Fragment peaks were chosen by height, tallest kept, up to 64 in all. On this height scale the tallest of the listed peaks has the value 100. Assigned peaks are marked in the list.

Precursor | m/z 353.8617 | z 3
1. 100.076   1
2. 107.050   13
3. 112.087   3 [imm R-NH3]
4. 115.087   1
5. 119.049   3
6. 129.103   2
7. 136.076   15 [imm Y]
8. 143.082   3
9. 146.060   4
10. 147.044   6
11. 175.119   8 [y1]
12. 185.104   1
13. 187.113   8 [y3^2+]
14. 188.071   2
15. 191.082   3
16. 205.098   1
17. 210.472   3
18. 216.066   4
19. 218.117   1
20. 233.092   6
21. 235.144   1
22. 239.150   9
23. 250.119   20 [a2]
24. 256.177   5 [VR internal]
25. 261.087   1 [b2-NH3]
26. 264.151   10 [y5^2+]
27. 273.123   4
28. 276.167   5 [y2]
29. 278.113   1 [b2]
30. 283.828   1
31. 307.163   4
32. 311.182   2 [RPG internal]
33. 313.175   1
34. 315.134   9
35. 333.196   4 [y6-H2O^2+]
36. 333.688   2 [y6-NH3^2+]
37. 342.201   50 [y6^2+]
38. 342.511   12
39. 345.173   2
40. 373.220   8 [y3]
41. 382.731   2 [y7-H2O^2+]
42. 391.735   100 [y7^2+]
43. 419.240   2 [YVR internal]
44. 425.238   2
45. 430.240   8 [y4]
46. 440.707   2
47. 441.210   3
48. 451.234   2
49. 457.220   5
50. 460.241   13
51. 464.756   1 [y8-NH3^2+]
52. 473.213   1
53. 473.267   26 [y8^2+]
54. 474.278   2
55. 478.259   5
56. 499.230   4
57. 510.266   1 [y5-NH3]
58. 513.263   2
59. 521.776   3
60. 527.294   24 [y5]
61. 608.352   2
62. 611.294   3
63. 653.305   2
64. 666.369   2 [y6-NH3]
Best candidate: NYVRPGPTR
Est. probability: 0.99
Elemental formula: C46H74N16O13; Calculated mass: 1058.5621 Da; Mass error: +1.1 ppm; Share of listed intensity explained: 67%; Backbone bonds with an ion: 8 of 8

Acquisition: Origin (species): Homo sapiens. U2OS cells expressing lysine-deficient tagged SUMO; SUMO conjugates purified, digested, SUMO-modified peptides enriched and analysed unfractionated and in fractions by nanoLC-MS/MS on a Q Exactive HF. Recorded for this sample: strain: U2OS; material: cells; method: Q Exactive HF; fraction: F5. Protease: trypsin. Fragmentation mode: HCD.